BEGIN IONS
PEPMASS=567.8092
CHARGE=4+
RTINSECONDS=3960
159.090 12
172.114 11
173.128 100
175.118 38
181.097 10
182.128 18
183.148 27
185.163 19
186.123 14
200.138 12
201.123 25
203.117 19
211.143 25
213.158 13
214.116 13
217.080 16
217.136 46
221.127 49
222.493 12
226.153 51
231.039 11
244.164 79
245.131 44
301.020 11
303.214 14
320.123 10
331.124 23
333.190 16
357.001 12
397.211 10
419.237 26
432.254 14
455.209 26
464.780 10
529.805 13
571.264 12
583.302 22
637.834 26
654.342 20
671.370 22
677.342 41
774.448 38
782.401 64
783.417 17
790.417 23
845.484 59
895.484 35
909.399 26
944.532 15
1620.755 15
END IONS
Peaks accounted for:
ion	m/z
b7	782.401
y7	845.484
b2	226.153
y6	774.448
y1	175.118
b8	895.484
y11^2	637.834
PELD internal	455.209
SEN internal	331.124
b5	583.302
b6	654.342
y2	303.214
y3	432.254
y9^2	529.805
Best match: KPELDAQLVSENVATQLEKR (confidence 99%)
Formula: C97H166N28O34
Bond coverage: 12 of 19
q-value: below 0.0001
Observed mass: 2267.208 Da

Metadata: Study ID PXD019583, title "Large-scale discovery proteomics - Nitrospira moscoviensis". The sample originates from Nitrospira moscoviensis. Sample details: run type: fraction series; strain: M-1; genome: NZ_CP011801.1; material: cells; medium: NOB mineral salts medium with nitrite; setting: membrane bioreactor, steady state; extract: soluble protein fraction, high pH reversed-phase fractionated; fraction: high pH fraction 8. The sample was digested using trypsin. What were the spectra measured on? Q Exactive.